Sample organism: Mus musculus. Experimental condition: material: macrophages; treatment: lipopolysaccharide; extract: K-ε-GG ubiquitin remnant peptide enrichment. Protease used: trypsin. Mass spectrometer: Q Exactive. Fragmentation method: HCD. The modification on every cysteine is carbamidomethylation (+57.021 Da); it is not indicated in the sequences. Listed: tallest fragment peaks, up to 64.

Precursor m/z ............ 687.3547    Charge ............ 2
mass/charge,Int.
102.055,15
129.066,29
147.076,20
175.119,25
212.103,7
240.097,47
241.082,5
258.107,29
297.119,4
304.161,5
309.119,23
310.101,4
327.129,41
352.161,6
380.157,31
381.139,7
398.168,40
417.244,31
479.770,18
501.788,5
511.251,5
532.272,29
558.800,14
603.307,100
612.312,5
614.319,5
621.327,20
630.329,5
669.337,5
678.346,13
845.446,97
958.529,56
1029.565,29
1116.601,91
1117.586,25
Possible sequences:
1) EQSALK[+114.0429]ADLER (0.99)
Modifications: a diglycine remnant of ubiquitin on K6
Molecular formula: C56H96N18O22
Monoisotopic mass: 1372.6947 Da
Error: +0.1 ppm
Matched intensity: 78%
Bond coverage: 9 of 10
Protein match: Ataxin-3 (Atxn3, Q9CVD2)
Protein's organism: Mus musculus
Neutral mass: 1372.695 Da
Order not shown by the fragments: E1-Q2
Matched peaks:
- 175.119: y1
- 304.161: y2
- 417.244: y3
- 532.272: y4
- 603.307: y5
- 845.446: y6
- 958.529: y7
- 479.770: y7²⁺
- 1029.565: y8
- 1116.601: y9
- 558.800: y9²⁺
- 258.107: b2
- 614.319: y10-NH3²⁺
- 240.097: b2-H2O
- 241.082: b2-NH3
- 327.129: b3-H2O
- 398.168: b4-H2O
- 511.251: b5-H2O
- 102.055: a1
- 678.346: p-H2O²⁺